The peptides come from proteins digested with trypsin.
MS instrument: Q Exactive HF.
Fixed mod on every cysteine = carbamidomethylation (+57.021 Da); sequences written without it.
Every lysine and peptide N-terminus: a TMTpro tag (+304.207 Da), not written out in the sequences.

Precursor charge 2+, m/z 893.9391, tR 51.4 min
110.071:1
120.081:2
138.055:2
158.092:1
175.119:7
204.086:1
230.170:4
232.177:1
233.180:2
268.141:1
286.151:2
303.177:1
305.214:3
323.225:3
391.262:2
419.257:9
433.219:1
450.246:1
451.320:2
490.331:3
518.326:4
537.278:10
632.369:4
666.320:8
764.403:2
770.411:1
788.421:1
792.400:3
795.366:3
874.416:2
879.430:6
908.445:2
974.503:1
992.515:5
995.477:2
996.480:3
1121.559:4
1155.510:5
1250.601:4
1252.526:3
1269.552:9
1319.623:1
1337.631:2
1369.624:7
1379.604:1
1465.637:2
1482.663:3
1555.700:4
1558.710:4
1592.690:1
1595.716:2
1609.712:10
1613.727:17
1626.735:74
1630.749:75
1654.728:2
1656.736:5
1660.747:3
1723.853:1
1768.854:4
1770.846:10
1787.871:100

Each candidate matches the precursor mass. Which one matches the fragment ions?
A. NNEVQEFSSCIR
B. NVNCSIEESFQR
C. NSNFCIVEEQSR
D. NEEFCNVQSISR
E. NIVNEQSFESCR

NVNCSIEESFQR, labeled B. Count of matched b and y ions: 2 for A, 19 for B, 2 for C, 2 for D and 2 for E.

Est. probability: 0.99
Ion assignments: 120.08 [imm F], 158.09 [y1-17], 175.12 [y1], 286.15 [y2-17], 303.18 [y2], 305.21 [intact tag], 391.26 [a1], 419.26 [b1], 433.22 [y3-17], 450.25 [y3], 490.33 [a2], 518.33 [b2], 537.28 [y4], 632.37 [b3], 666.32 [y5], 764.40 [a4], 792.40 [b4], 795.37 [y6], 879.43 [b5], 908.45 [y7], 974.50 [b6-18], 992.52 [b6], 995.48 [y8], 1121.56 [b7], 1155.51 [y9], 1250.60 [b8], 1252.53 [y10-17], 1269.55 [y10], 1319.62 [b9-18], 1337.63 [b9]